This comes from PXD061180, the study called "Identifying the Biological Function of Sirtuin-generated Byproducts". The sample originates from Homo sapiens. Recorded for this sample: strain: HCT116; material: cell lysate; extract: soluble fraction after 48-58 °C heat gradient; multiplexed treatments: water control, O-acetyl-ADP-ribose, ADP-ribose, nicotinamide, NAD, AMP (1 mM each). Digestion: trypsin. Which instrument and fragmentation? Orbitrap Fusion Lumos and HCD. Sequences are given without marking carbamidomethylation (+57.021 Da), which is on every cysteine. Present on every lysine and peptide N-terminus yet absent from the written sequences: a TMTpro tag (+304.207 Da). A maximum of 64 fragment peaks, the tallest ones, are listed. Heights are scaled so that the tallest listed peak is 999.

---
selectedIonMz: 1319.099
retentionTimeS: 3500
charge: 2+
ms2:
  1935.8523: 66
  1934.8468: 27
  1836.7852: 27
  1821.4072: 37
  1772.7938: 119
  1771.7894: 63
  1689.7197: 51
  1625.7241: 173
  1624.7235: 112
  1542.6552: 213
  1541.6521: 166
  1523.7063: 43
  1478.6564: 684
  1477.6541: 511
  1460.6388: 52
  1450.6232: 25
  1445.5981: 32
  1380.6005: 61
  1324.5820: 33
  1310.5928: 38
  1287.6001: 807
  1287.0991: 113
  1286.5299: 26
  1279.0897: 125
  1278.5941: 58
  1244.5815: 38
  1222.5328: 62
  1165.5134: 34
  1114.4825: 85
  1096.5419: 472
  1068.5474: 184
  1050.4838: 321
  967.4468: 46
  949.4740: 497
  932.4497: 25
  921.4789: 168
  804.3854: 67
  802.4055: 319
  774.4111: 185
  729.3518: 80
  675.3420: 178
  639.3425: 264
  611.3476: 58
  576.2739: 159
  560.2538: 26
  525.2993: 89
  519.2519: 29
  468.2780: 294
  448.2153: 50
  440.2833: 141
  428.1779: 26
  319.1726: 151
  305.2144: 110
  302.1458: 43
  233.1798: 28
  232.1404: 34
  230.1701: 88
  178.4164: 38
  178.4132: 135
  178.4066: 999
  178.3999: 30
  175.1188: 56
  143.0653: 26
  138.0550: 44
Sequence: YGNYFFPGTGDM[Oxidation]YEVGAESGR
Match confidence: 99%
PTMs: oxidation on M12 | Species: Homo sapiens | Observed mass: 2636.183 Da
Fragment assignments:
m/z 175.1188: y1+
m/z 232.1404: y2+
m/z 302.1458: y3-NH3+
m/z 305.2144: cleaved tag
m/z 319.1726: y3+
m/z 428.1779: int. PGTGD
m/z 440.2833: a1+
m/z 448.2153: y4+
m/z 468.2780: b1+
m/z 519.2519: y5+
m/z 525.2993: b2+
m/z 576.2739: y6+
m/z 611.3476: a3+
m/z 639.3425: b3+
m/z 675.3420: y7+
m/z 774.4111: a4+
m/z 802.4055: b4+
m/z 804.3854: y8+
m/z 921.4789: a5+
m/z 932.4497: b5-NH3+
m/z 949.4740: b5+
m/z 967.4468: y9+
m/z 1050.4838: y10-CH4SO+
m/z 1068.5474: a6+
m/z 1096.5419: b6+
m/z 1114.4825: y10+
m/z 1165.5134: y11-CH4SO+
m/z 1222.5328: y12-CH4SO+
m/z 1286.5299: y12+
m/z 1287.0991: p-CH4SO++
m/z 1310.5928: p-NH3++
m/z 1380.6005: y14-CH4SO+
m/z 1477.6541: y15-CH4SO+
m/z 1478.6564: y15-CH4SO+ isotope
m/z 1523.7063: b11+
m/z 1541.6521: y15+
m/z 1542.6552: y15+ isotope
m/z 1624.7235: y16-CH4SO+
m/z 1625.7241: y16-CH4SO+ isotope
m/z 1771.7894: y17-CH4SO+
m/z 1772.7938: y17-CH4SO+ isotope
m/z 1934.8468: y18-CH4SO+